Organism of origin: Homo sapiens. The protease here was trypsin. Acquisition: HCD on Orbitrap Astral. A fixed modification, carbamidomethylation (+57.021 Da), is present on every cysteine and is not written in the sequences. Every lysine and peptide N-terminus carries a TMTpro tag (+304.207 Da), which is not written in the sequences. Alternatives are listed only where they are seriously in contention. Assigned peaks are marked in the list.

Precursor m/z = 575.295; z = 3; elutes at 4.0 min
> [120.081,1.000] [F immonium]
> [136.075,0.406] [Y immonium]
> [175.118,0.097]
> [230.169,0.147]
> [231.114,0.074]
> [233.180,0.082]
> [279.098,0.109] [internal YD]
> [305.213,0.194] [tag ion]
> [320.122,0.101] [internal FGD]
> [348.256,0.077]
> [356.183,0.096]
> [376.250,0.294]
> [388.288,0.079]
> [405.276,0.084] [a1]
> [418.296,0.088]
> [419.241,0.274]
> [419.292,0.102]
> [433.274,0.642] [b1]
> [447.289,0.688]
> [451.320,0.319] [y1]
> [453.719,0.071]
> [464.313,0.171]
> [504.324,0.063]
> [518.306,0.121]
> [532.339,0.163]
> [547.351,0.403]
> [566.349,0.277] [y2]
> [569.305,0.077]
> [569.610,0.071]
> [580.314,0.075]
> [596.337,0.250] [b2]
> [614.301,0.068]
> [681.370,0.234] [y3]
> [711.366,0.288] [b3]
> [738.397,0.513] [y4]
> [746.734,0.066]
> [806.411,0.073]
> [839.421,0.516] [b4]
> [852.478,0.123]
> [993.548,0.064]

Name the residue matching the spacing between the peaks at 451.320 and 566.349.
The difference is 115.029, which corresponds to aspartate (D), residue mass 115.027.

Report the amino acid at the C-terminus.
Lysine [K].

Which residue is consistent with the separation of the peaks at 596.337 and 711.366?
A residue mass of 115.027, that of aspartate (D), matches the observed gap of 115.029.

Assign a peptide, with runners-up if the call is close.
QYDQFGDDK - 99%